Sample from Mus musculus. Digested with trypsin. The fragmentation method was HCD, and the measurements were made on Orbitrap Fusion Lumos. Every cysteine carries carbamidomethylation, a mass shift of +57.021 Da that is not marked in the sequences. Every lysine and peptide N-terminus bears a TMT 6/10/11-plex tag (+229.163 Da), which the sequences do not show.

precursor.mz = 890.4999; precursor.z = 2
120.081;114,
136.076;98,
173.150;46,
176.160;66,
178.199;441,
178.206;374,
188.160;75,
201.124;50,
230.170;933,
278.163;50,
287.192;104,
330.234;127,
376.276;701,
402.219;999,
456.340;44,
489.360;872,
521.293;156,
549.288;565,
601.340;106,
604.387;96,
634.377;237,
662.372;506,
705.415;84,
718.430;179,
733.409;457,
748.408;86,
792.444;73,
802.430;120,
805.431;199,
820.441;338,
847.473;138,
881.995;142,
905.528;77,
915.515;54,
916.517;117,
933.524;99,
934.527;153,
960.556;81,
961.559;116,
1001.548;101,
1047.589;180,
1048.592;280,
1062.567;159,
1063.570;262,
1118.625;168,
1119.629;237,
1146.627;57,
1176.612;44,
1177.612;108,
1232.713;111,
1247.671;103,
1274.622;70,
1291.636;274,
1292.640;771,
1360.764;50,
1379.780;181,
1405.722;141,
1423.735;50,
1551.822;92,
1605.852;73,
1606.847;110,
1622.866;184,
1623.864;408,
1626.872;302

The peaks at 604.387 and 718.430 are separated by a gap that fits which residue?
A gap of 114.043 fits asparagine (N), residue mass 114.043.

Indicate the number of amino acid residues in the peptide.
Residue count: 12.

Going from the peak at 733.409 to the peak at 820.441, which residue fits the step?
The residue matching the gap of 87.032 is serine (S), residue mass 87.032.

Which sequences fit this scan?
GDFLASLENDIK
ID confidence: 99%
Other possibilities: none in contention

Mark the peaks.
b2 at 402.219; whole tag at 230.170; y2 at 489.360; y1 at 376.276; b3 at 549.288; b4 at 662.372; b5 at 733.409; b6 at 820.441; b10 at 1291.636; a4 at 634.377; y7 at 1047.589; y4 at 718.430; y8 at 1118.625; b8 at 1062.567; a3 at 521.293; y5 at 847.473; b6-18 at 802.430; immonium F at 120.081; b1 at 287.192; b7 at 933.524; y3 at 604.387; a5 at 705.415; y6 at 960.556; a7 at 905.528; a6 at 792.444; b10-17 at 1274.622; b7-18 at 915.515; y10-18 at 1360.764; internal-SL at 201.124; b9 at 1176.612

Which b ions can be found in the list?
b1, b2, b3, b4, b5, b6, b7, b8, b9 and b10.

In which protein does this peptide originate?
Vesicle-fusing ATPase (Nsf, P46460), residues 478 to 489.

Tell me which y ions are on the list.
y1, y2, y3, y4, y5, y6, y7 and y8.